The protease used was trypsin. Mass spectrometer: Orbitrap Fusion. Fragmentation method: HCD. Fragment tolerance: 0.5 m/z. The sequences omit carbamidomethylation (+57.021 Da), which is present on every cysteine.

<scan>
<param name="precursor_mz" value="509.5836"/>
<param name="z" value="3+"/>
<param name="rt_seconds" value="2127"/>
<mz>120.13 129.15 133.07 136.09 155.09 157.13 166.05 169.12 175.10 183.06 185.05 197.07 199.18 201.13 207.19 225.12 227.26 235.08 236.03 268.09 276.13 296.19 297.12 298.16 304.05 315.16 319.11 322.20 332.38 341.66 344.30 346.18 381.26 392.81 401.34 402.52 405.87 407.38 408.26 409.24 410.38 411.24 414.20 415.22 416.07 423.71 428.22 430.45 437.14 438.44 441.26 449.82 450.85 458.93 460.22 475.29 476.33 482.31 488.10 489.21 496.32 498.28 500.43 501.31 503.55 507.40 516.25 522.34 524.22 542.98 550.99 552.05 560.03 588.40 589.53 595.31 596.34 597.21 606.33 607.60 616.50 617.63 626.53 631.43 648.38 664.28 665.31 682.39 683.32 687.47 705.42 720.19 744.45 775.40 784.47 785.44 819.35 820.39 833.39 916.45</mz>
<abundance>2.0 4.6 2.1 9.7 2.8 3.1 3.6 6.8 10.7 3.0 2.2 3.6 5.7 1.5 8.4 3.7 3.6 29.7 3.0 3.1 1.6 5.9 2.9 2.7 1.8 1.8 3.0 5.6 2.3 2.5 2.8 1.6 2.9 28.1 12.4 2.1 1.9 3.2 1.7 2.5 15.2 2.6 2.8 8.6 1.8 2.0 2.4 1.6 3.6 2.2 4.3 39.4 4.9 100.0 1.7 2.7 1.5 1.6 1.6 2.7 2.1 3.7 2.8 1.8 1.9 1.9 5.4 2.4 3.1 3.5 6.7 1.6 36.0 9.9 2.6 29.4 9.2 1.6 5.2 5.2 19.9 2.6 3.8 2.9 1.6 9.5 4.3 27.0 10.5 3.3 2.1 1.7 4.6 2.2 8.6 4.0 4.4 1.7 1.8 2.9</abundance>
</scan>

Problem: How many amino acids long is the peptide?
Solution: It contains 14 residues.

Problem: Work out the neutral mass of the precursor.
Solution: Mass (neutral) 1525.729 Da, computed as (m/z − 1.00728) × 3.

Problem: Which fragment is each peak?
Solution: 175.10 [y1], 441.26 [y3], 498.28 [y4], 595.31 [y5], 682.39 [y6], 819.35 [y7], 410.38 [y7++], 916.45 [y8], 458.93 [y8++], 516.25 [y9++], 560.03 [y10++], 616.50 [y11++], 183.06 [b2], 296.19 [b3], 409.24 [b4], 496.32 [b5], 401.34 [y7-H2O++], 449.82 [y8-H2O++], 155.09 [a2], 596.34 [y5 13C], 683.32 [y6 13C], 820.39 [y7 13C]

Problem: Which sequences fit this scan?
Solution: [Gln->pyro-Glu]-QALLSDPHSPGHER (confident, 99%)

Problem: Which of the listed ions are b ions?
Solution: b2, b3, b4 and b5.